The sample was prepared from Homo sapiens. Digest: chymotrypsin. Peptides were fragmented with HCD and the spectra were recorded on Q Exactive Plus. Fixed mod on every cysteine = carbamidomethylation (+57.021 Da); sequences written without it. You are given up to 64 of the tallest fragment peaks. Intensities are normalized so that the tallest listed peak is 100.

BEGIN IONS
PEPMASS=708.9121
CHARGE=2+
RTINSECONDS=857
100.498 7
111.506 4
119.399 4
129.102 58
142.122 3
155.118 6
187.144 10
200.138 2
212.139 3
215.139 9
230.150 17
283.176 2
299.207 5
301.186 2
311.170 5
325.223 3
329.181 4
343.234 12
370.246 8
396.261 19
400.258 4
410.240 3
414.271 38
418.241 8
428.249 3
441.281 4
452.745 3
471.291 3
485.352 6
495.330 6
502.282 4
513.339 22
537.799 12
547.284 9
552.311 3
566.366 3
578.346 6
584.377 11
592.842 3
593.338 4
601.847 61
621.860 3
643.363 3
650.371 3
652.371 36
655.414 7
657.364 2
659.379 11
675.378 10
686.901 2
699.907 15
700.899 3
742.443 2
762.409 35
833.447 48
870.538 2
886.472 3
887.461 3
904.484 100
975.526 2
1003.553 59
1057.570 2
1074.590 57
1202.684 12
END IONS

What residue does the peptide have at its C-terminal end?
The residue is valine (V).

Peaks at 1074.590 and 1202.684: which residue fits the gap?
The interval measures 128.094 and matches lysine (K), residue mass 128.095.

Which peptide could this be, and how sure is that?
{"ITKAVAASKERSGV": "secure"}

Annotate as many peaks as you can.
y4 at 418.241, y5 +E at 547.284, y6 +K at 675.378, y7 +S at 762.409, y8 +A at 833.447, y9 +A at 904.484, y9^2 at 452.745, y10 +V at 1003.553, y10^2 at 502.282, y11 +A at 1074.590, y11^2 at 537.799, y12 +K at 1202.684, y12^2 at 601.847, y13^2 +T at 652.371, b2 +IT at 215.139, b3 +K at 343.234, b4 +A at 414.271, b5 +V at 513.339, b6 +A at 584.377, b7 +A at 655.414, b8 +S at 742.443, b9 +K at 870.538, b11^2 +ER at 578.346, b12^2 +S at 621.860, b13^2 +G at 650.371, y6-18 at 657.364, y9-18 at 886.472, y9-17 at 887.461, y11-17 at 1057.570, y12-18^2 at 592.842, y12-17^2 at 593.338, y13-18^2 at 643.363, b3-18 at 325.223, b4-18 at 396.261, b5-18 at 495.330, b6-18 at 566.366, a2 at 187.144, prec-18^2 at 699.907, KA internal at 200.138, TK-18 internal at 212.139, TK internal at 230.150, TKA-18 internal at 283.176, KAV internal at 299.207, TKA internal at 301.186, VAAS internal at 329.181, KAVA internal at 370.246, TKAV internal at 400.258

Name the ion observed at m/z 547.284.
The identity of the m/z 547.284 peak is y5: the last 5 residues (ERSGV), charge 1+.

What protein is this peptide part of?
Histone H1.4 (H1-4, P10412), residues 44 to 57 (not unique: other genes encoding it, 2).

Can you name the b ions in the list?
b2, b3, b4, b5, b6, b7, b8, b9, b11, b12 and b13.

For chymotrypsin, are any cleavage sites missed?
Missed sites: 0.